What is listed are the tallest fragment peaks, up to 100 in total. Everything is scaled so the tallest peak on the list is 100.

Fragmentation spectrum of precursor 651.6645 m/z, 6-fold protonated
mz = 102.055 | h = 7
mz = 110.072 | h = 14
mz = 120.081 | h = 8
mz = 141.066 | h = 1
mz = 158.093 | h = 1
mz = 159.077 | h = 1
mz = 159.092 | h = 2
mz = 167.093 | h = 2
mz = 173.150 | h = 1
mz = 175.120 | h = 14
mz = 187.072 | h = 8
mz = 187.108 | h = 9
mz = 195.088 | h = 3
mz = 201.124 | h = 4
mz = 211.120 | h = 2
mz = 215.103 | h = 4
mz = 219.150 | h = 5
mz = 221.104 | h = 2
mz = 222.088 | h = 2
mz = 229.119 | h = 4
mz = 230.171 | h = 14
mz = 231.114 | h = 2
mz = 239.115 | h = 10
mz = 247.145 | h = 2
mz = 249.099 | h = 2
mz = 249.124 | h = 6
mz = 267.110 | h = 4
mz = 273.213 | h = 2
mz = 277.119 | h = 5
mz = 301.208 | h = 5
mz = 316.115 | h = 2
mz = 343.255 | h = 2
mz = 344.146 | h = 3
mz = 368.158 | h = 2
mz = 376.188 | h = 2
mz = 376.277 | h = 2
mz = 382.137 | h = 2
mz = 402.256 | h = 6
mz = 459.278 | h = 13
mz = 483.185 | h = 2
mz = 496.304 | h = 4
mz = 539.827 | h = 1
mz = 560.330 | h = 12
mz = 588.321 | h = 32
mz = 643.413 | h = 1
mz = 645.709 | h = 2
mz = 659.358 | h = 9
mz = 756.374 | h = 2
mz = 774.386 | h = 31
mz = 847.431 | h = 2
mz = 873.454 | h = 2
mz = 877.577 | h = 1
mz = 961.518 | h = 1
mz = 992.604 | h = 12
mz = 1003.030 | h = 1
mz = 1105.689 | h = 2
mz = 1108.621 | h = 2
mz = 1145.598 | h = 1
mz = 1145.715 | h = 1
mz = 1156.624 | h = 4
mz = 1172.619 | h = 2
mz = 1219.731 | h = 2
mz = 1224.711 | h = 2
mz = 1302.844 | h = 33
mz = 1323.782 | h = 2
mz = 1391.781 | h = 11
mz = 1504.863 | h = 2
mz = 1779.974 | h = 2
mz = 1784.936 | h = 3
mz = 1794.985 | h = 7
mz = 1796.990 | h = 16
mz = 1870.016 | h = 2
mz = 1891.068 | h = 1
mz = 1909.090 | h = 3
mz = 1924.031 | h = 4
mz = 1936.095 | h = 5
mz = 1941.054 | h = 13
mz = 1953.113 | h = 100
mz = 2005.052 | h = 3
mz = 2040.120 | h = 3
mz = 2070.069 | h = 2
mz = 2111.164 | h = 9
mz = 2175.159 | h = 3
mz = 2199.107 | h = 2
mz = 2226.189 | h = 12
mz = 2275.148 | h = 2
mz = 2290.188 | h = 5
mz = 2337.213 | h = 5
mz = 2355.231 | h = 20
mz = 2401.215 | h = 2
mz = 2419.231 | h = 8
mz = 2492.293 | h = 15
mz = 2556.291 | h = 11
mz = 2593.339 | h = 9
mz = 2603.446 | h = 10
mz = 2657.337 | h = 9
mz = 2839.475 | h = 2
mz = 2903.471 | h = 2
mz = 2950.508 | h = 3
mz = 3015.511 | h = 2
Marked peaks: y1 +R (175.120); y7 (1156.624); y13 (2005.052); y13²⁺ (1003.030); y15 +AV (2175.159); y16 +D (2290.188); y16²⁺ (1145.598); y17 +E (2419.231); y18 +H (2556.291); y19 +T (2657.337); y21 +FV (2903.471); b1 +(tmt)-A (301.208); b2 +T (402.256); b3 +G (459.278); b4 +E (588.321); b5 +A (659.358); b6 +D (774.386); b7 +V (873.454); y1-NH3 (158.093); y12-CH4SO (1870.016); y13-CH4SO (1941.054); y14-CH4SO (2040.120); y15-CH4SO (2111.164); y16-CH4SO (2226.189); y17-CH4SO (2355.231); y17-H2O (2401.215); y18-CH4SO (2492.293); y19-CH4SO (2593.339); y21-CH4SO (2839.475); y22-NH3 (3015.511); b6-H2O (756.374); a1 (273.213); a4 (560.330); int EAD (316.115); int DVE (344.146); int THE (368.158); int VEF (376.188); int HED (382.137); int THED (483.185); immonium E (102.055); immonium H (110.072); immonium F (120.081); intact tag (230.171)
Proposed sequence: (tmt)-ATGEADVEFVTHEDAVAAM(ox)SK(tmt)DK(tmt)NNMQHR
How sure: 0.50
Next best: (tmt)-ATGEADVEFVTHEDAVAAMSK(tmt)DK(tmt)NNM(ox)QHR (0.45)
Precursor neutral mass: 3903.943 Da

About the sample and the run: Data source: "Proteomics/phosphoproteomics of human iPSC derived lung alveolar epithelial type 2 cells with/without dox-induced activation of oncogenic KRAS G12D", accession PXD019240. The sample analysed here came from Homo sapiens. Recorded for this sample: strain: iPSC line with NKX2-1 GFP and SFTPC tdTomato reporters; material: iPSC-derived alveolar epithelial type 2 cells; genotype: doxycycline-inducible KRAS G12D in AAVS1; extract: whole proteome; tmt mix: doxycycline vs vehicle. Peptides were produced with trypsin as the protease. Acquisition instrument: Q Exactive HF-X. Processing: isotope clusters collapsed and converted to charge 1; other peaks left as measured.